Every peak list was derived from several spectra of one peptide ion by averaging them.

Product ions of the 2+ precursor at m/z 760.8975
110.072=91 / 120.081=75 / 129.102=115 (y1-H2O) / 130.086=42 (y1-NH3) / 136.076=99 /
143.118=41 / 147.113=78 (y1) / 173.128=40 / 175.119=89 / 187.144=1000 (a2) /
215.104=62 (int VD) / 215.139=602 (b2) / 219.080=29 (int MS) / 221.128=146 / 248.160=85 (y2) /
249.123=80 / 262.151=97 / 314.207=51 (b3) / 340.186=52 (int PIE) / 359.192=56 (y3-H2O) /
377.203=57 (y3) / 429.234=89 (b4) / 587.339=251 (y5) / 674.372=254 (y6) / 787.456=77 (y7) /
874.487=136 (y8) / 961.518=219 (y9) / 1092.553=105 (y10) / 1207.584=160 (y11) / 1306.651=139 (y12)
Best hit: TIVDMSSISPIETK
Confidence: 0.99
Modifications: none
Elemental formula: C65H113N15O24S
Calculated mass: 1519.7804 Da
Order not fixed by the main ion series: T1-I2, P10-I11

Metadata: The specimen is from Escherichia coli. Method used for fragmentation: HCD.